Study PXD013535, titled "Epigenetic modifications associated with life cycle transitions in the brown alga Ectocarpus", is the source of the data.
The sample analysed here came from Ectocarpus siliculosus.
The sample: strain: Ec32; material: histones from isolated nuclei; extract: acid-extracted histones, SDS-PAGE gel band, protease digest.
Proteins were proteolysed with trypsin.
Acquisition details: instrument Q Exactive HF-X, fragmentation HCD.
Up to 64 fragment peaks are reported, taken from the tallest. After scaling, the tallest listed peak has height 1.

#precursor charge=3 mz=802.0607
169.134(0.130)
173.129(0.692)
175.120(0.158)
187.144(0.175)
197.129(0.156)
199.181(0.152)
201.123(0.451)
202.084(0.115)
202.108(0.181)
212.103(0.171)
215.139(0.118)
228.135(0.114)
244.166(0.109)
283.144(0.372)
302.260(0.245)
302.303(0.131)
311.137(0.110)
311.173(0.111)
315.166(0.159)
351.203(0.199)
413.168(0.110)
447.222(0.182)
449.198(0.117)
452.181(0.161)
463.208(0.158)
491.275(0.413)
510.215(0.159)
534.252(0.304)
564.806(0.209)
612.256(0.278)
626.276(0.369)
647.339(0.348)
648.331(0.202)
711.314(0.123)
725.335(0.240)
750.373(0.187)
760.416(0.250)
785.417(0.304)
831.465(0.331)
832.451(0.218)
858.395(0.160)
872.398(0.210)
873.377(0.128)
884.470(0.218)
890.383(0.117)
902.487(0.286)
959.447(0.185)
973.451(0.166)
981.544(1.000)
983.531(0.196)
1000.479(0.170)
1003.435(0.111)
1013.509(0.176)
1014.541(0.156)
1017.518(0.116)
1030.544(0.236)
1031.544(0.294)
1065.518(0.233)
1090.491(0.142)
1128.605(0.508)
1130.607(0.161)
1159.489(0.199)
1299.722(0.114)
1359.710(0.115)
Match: LDNTEGM(ox)IEASVFPVNYFTLK
P(correct): 90%
Monoisotopic mass: 2403.1668 Da
Precursor error: -2.7 ppm
Share of listed intensity explained: 31%
Bond coverage: 6 of 20
Protein match: Uncharacterized protein (Esi_0035_0078, D7FYU6)
Residues: 88-108
Observed mass: 2403.160 Da
Fragment matches:
169.134(0.130) [unassigned]
173.129(0.692) [unassigned]
175.120(0.158) [unassigned]
187.144(0.175) [unassigned]
197.129(0.156) [unassigned]
199.181(0.152) [unassigned]
201.123(0.451) [a2]
202.084(0.115) [unassigned]
202.108(0.181) [unassigned]
212.103(0.171) [unassigned]
215.139(0.118) [unassigned]
228.135(0.114) [unassigned]
244.166(0.109) [unassigned]
283.144(0.372) [unassigned]
302.260(0.245) [unassigned]
302.303(0.131) [unassigned]
311.137(0.110) [unassigned]
311.173(0.111) [unassigned]
315.166(0.159) [a3]
351.203(0.199) [unassigned]
413.168(0.110) [unassigned]
447.222(0.182) [unassigned]
449.198(0.117) [unassigned]
452.181(0.161) [unassigned]
463.208(0.158) [unassigned]
491.275(0.413) [y8^2]
510.215(0.159) [unassigned]
534.252(0.304) [unassigned]
564.806(0.209) [y9^2]
612.256(0.278) [b6-18]
626.276(0.369) [unassigned]
647.339(0.348) [unassigned]
648.331(0.202) [unassigned]
711.314(0.123) [unassigned]
725.335(0.240) [unassigned]
750.373(0.187) [unassigned]
760.416(0.250) [unassigned]
785.417(0.304) [y6]
831.465(0.331) [unassigned]
832.451(0.218) [unassigned]
858.395(0.160) [unassigned]
872.398(0.210) [b8-18]
873.377(0.128) [b8-17]
884.470(0.218) [y7]
890.383(0.117) [b8]
902.487(0.286) [unassigned]
959.447(0.185) [unassigned]
973.451(0.166) [unassigned]
981.544(1.000) [y8]
983.531(0.196) [unassigned]
1000.479(0.170) [unassigned]
1003.435(0.111) [unassigned]
1013.509(0.176) [unassigned]
1014.541(0.156) [unassigned]
1017.518(0.116) [unassigned]
1030.544(0.236) [unassigned]
1031.544(0.294) [unassigned]
1065.518(0.233) [unassigned]
1090.491(0.142) [b10]
1128.605(0.508) [y9]
1130.607(0.161) [unassigned]
1159.489(0.199) [b11-18]
1299.722(0.114) [unassigned]
1359.710(0.115) [unassigned]